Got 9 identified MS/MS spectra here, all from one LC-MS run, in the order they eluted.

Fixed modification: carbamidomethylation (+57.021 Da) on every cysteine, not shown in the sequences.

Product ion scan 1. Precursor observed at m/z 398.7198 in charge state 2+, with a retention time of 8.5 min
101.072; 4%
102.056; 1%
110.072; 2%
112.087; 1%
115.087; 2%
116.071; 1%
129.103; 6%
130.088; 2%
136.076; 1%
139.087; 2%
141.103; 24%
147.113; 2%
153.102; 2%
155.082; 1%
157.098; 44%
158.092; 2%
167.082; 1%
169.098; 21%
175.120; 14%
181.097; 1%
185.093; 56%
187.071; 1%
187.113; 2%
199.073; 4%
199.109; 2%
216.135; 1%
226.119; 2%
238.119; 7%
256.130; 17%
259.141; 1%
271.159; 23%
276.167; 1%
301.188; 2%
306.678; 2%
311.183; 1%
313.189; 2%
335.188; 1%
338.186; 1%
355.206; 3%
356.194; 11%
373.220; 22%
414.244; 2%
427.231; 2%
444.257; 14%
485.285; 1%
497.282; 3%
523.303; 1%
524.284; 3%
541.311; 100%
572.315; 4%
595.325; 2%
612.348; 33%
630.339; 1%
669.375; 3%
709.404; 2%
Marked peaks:
- 175.12: y1
- 276.17: y2
- 373.22: y3
- 444.26: y4
- 541.31: y5
- 271.16: y5^2
- 612.35: y6
- 306.68: y6^2
- 709.40: y7
- 355.21: y7^2
- 185.09: b2
- 256.13: b3
- 158.09: y1-NH3
- 259.14: y2-NH3
- 356.19: y3-NH3
- 427.23: y4-NH3
- 523.30: y5-H2O
- 524.28: y5-NH3
- 595.33: y6-NH3
- 167.08: b2-H2O
- 238.12: b3-H2O
- 157.10: a2
- 141.10: int PA-CO
- 169.10: int PA
- 181.10: int PT-H2O
- 199.11: int PT
- 112.09: imm(R-NH3)
ID: SPAPAPTR [99%]
Share of listed intensity explained: 88%

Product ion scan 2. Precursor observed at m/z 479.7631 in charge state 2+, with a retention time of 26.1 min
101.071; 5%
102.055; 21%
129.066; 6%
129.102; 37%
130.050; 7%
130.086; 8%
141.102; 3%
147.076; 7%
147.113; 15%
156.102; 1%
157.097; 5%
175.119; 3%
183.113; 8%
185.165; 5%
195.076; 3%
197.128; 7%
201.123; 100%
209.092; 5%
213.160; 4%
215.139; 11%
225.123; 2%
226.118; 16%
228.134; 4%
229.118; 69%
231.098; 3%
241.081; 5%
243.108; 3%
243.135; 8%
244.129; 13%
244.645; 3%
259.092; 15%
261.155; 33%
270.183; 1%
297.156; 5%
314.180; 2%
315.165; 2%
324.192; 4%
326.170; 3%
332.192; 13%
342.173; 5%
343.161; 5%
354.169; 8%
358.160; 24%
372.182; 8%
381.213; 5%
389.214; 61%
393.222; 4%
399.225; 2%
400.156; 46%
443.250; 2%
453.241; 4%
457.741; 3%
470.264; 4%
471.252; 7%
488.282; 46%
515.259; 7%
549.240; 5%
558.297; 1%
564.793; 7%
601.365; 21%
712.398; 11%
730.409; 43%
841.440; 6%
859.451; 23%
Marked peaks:
- 147.11: y1
- 261.16: y2
- 332.19: y3
- 389.21: y4
- 488.28: y5
- 244.65: y5^2
- 601.37: y6
- 730.41: y7
- 859.45: y8
- 229.12: b2
- 358.16: b3
- 129.10: y1-H2O
- 130.09: y1-NH3
- 244.13: y2-NH3
- 314.18: y3-H2O
- 315.17: y3-NH3
- 712.40: y7-H2O
- 841.44: y8-H2O
- 201.12: a2
- 101.07: int GA-CO
- 129.07: int GA
- 157.10: int VG
- 185.17: int IV-CO
- 213.16: int IV
- 215.14: int EI-CO
- 225.12: int EI-H2O
- 228.13: int VGA
- 231.10: int EE-CO
- 241.08: int EE-H2O
- 243.11: int GAN
- 243.14: int EI
- 259.09: int EE
- 270.18: int IVG
- 399.23: int EIVG
- 102.06: imm(E)
ID: VEEIVGANK [99%]
Share of listed intensity explained: 76%

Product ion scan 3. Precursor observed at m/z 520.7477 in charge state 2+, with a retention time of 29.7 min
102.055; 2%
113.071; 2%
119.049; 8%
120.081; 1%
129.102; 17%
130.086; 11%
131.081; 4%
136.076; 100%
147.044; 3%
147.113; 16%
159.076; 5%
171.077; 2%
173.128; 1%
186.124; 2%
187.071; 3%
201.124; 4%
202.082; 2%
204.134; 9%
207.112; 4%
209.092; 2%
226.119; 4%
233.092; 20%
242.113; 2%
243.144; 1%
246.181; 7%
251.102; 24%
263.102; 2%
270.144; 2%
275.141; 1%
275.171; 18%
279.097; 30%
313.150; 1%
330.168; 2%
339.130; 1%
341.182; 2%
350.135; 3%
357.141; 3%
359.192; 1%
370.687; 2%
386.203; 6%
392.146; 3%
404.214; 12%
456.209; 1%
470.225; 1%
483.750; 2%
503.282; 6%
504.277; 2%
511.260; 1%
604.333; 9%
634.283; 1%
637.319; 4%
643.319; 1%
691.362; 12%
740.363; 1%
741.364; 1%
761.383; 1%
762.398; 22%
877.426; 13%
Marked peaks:
- 147.11: y1
- 204.13: y2
- 275.17: y3
- 404.21: y4
- 503.28: y5
- 604.33: y6
- 691.36: y7
- 762.40: y8
- 877.43: y9
- 279.10: b2
- 350.14: b3
- 129.10: y1-H2O
- 130.09: y1-NH3
- 186.12: y2-H2O
- 386.20: y4-H2O
- 251.10: a2
- 131.08: int AS-CO
- 159.08: int AS
- 173.13: int TV-CO
- 187.07: int DA
- 201.12: int TV
- 330.17: int TVE
- 359.19: int ASTV
- 102.06: imm(E)
- 136.08: imm(Y)
ID: YDASTVEAGK [99%]
Share of listed intensity explained: 78%

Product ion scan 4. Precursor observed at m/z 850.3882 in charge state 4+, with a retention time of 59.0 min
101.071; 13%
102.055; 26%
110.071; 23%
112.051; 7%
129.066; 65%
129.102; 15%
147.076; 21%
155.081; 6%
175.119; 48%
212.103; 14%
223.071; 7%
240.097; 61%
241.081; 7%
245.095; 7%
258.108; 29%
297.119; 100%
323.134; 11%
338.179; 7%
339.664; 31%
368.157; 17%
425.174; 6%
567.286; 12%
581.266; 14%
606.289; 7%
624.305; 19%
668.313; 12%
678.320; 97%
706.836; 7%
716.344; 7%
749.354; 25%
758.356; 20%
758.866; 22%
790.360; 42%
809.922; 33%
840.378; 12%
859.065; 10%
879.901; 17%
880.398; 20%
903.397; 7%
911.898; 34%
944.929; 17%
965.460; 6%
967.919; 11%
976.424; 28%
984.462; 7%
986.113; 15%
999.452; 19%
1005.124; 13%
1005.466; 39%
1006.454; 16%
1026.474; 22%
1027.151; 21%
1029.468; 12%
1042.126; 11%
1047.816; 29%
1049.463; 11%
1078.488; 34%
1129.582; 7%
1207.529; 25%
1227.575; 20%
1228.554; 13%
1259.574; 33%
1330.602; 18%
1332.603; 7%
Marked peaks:
- 175.12: y1
- 581.27: y5
- 678.32: y6
- 339.66: y6^2
- 749.35: y7
- 1078.49: y11
- 1207.53: y12
- 668.31: y13^2
- 790.36: y15^2
- 911.90: y18^2
- 976.42: y19^2
- 1259.57: y26^2
- 986.11: y30^3
- 1005.12: y31^3
- 1047.82: y33^3
- 258.11: b2
- 758.36: y15-CH4SO^2
- 879.90: y18-CH4SO^2
- 903.40: y18-NH3^2
- 967.92: y19-NH3^2
- 240.10: b2-H2O
- 241.08: b2-NH3
- 297.12: b3-H2O
- 368.16: b4-H2O
- 425.17: b5-H2O
- 1330.60: b15-H2O
- 102.06: a1
- 129.07: int GA
- 155.08: int PG
- 245.10: int PM[Oxidation]
- 338.18: int TVH
- 101.07: imm(Q)
- 110.07: imm(H)
- 880.40: y18-CH4SO^2+i
- 1005.47: y31^3+i
ID: EQGAGTTVHPGAAGNVEGGEPM[Oxidation]KEGGSQAPGYADR [90%]
Share of listed intensity explained: 71%

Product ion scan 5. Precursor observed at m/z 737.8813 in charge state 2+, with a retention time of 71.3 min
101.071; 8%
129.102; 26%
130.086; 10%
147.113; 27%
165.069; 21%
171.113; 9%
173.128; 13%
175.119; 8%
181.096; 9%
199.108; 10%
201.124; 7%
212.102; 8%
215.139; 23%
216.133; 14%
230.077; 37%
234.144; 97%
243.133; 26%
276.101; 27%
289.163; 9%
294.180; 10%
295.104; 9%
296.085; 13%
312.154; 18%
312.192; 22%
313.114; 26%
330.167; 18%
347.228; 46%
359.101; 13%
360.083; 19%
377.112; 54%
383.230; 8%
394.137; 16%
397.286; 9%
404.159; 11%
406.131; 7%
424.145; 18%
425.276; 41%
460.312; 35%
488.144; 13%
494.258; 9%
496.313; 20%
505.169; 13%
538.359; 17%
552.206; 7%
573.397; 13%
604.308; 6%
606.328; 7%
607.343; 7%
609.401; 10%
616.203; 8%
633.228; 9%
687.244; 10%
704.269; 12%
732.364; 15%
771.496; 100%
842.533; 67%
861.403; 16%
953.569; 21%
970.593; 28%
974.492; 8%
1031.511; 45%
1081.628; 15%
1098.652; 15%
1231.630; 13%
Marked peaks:
- 147.11: y1
- 234.14: y2
- 347.23: y3
- 460.31: y4
- 573.40: y5
- 771.50: y7
- 842.53: y8
- 970.59: y9
- 1098.65: y10
- 230.08: b2
- 377.11: b3
- 505.17: b4
- 633.23: b5
- 704.27: b6
- 129.10: y1-H2O
- 130.09: y1-NH3
- 216.13: y2-H2O
- 953.57: y9-NH3
- 1081.63: y10-NH3
- 313.11: b3-CH4SO
- 359.10: b3-H2O
- 360.08: b3-NH3
- 488.14: b4-NH3
- 616.20: b5-NH3
- 687.24: b6-NH3
- 171.11: int PT-CO
- 173.13: int IS-CO
- 181.10: int PT-H2O
- 199.11: int PT
- 201.12: int IS
- 215.14: int TL
- 276.10: int M[Oxidation]Q
- 294.18: int PTL-H2O
- 312.19: int PTL
- 383.23: int APTL
- 404.16: int M[Oxidation]QQ
- 425.28: int PTLL
- 538.36: int PTLLI
- 101.07: imm(Q)
ID: DNM[Oxidation]QQAPTLLISK [99%]
Share of listed intensity explained: 73%
Likely interfering peptide: LESIGLENTVENR, charge 2, m/z 737.38; its peaks: y1 175.12, b2 243.13, y2 289.16, b3 330.17, y6 732.36, y7 861.40, y8 974.49, y9 1031.51, y11 1231.63

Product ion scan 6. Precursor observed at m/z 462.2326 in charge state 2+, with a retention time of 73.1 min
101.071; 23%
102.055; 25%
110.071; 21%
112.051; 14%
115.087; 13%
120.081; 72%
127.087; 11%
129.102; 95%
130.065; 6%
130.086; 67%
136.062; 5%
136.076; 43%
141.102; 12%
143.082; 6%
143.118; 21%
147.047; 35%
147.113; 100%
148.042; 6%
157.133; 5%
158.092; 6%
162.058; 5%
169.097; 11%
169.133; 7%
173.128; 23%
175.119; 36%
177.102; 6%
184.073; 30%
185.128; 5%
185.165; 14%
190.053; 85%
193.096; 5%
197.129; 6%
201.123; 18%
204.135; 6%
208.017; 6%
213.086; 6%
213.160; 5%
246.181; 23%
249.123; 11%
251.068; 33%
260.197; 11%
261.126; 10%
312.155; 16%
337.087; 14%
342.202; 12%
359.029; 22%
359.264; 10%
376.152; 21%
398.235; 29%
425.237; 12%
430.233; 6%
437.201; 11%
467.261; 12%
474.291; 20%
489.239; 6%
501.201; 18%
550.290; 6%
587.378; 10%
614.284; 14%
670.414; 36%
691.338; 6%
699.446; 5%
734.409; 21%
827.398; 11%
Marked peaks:
- 147.11: y1
- 246.18: y2
- 359.26: y3
- 474.29: y4
- 587.38: y5
- 734.41: y6
- 190.05: b1
- 337.09: b2
- 129.10: y1-H2O
- 130.09: y1-NH3
- 670.41: y6-CH4SO
- 501.20: b4-CH4SO
- 614.28: b5-CH4SO
- 162.06: a1
- 430.23: precursor-CH4SO^2
- 342.20: int LDL
- 376.15: int M[Oxidation]LD
- 489.24: int M[Oxidation]LDL
ID: [Acetyl]-M[Oxidation]M[Oxidation]LDLVK [99%]
Share of listed intensity explained: 44%

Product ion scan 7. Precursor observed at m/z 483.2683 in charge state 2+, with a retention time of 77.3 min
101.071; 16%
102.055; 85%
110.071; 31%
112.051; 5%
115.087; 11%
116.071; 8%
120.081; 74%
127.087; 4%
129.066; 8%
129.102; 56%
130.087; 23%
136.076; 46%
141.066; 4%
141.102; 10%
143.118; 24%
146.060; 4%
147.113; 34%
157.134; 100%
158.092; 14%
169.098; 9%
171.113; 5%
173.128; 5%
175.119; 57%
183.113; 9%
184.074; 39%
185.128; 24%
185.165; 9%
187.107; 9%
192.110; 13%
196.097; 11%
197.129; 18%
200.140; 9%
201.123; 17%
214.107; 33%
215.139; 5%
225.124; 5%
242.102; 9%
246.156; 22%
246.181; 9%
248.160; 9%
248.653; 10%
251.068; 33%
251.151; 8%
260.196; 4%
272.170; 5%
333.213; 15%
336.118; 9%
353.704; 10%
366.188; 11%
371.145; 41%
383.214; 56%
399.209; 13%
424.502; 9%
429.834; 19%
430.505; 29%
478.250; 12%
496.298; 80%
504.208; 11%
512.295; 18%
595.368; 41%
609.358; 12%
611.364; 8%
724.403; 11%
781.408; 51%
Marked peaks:
- 147.11: y1
- 246.18: y2
- 333.21: y3
- 609.36: y5
- 781.41: y7
- 185.13: b2
- 129.10: y1-H2O
- 130.09: y1-NH3
- 215.14: y4-NH3^2
- 157.13: a2
- 336.12: int GDY
- 136.08: imm(Y)
ID: ALGDYLSVK [98%]
Share of listed intensity explained: 27%

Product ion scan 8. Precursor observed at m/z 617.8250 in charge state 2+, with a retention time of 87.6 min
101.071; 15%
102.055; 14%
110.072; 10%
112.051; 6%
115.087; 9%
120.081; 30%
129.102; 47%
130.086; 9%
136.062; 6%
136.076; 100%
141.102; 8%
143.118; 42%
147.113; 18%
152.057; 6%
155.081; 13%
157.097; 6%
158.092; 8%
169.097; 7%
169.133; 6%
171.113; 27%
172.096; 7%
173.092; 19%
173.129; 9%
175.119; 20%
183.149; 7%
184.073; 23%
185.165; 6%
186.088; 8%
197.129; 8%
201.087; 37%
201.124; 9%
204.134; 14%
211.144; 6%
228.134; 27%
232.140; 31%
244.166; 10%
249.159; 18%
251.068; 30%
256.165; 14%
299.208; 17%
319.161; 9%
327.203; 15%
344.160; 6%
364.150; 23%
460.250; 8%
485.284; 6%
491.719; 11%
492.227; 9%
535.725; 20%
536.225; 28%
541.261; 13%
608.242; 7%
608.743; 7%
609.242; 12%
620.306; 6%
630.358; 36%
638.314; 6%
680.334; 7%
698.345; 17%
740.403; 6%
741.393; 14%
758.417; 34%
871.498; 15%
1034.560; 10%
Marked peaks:
- 175.12: y1
- 232.14: y2
- 460.25: y4
- 630.36: y6
- 758.42: y7
- 871.50: y8
- 1034.56: y9
- 201.09: b2
- 364.15: b3
- 158.09: y1-NH3
- 740.40: y7-H2O
- 741.39: y7-NH3
- 173.09: a2
- 101.07: imm(Q)
- 102.06: imm(E)
- 136.08: imm(Y)
ID: AEYIQGILDGR [99%]
Share of listed intensity explained: 38%

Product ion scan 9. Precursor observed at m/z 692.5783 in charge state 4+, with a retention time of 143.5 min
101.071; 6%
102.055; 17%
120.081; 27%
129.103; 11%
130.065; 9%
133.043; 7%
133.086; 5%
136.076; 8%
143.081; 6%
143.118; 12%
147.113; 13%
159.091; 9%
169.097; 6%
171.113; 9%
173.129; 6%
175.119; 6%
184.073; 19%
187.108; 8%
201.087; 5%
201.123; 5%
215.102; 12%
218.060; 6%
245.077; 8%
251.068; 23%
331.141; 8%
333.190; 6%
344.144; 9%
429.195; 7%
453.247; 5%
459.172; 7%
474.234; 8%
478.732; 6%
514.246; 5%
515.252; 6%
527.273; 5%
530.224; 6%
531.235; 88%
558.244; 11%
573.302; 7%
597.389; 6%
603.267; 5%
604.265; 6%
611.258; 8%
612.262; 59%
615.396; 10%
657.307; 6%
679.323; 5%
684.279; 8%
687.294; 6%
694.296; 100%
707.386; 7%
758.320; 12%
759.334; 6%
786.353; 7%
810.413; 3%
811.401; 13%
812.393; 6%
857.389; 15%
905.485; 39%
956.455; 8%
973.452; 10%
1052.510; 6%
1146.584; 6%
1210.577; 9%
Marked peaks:
- 147.11: y1
- 333.19: y2
- 707.39: y5
- 905.49: y7
- 453.25: y7^2
- 1052.51: y8
- 1210.58: y10
- 215.10: b2
- 429.20: b4
- 558.24: b5
- 657.31: b6
- 786.35: b7
- 857.39: b8
- 956.46: b9
- 129.10: y1-H2O
- 1146.58: y10-CH4SO
- 187.11: a2
- 331.14: int CGI
- 344.14: int VDE
- 459.17: int DVDE
- 474.23: int PTFQ
- 573.30: int PTFQV
- 101.07: imm(Q)
- 102.06: imm(E)
- 120.08: imm(F)
- 133.04: imm(C(cam))
- 159.09: imm(W)
ID: VDVDEVEAVAAECGISAM[Oxidation]PTFQVWK [99%]
Share of listed intensity explained: 35%

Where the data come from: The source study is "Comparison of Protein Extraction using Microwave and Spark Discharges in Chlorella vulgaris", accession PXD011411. Biological source: Chlorella vulgaris. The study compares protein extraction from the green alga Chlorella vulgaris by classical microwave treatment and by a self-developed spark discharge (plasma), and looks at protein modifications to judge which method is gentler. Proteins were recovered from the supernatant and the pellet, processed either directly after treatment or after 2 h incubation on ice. Pellets bead-homogenised in TRIS/NaCl/TCEP buffer with CHAPS rinse; acetone precipitation, TCEP reduction, iodoacetamide alkylation, trypsin digestion, C18 stage-tip desalting; nano-LC reversed-phase C18 245 min gradient on Q Exactive, DDA Top10 HCD, label-free. Sample details: material: whole cells; treatment: spark discharge; extract: pellet; time: directly processed. Proteins were subjected to digestion with trypsin. Acquisition details: instrument Q Exactive, fragmentation HCD.